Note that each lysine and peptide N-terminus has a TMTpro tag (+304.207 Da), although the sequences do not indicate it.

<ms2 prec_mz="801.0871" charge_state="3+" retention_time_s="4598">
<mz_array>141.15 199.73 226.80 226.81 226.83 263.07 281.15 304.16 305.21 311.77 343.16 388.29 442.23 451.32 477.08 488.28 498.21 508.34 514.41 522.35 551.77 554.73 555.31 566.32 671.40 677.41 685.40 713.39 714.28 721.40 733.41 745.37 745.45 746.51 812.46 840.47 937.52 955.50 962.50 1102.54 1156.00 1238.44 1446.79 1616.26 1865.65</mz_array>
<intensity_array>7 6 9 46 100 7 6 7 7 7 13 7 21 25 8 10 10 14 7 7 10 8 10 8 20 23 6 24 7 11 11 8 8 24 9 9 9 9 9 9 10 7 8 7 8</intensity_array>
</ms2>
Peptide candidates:
  TISAYDM[Oxidation]VVSDDIYGK - probable, 90%
Modified residues: oxidation on M7; Theoretical neutral mass: 2400.2380 Da; Precursor error: +0.6 ppm; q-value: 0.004
Assignments: 451.32 -> y1, 508.34 -> y2, 671.40 -> y3, 677.41 -> b4, 840.47 -> b5, 955.50 -> b6, 1102.54 -> b7, 305.21 -> cleaved tag

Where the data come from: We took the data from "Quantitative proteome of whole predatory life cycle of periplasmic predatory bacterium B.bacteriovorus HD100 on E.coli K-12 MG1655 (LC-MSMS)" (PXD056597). organism=Bdellovibrio bacteriovorus HD100. Sample conditions: strain: HD100 and K-12 MG1655; material: cell pellet; genotype: wild type; medium: Ca/HEPES buffer. Digestion of the proteins employed trypsin. Acquisition instrument: Orbitrap Fusion Lumos.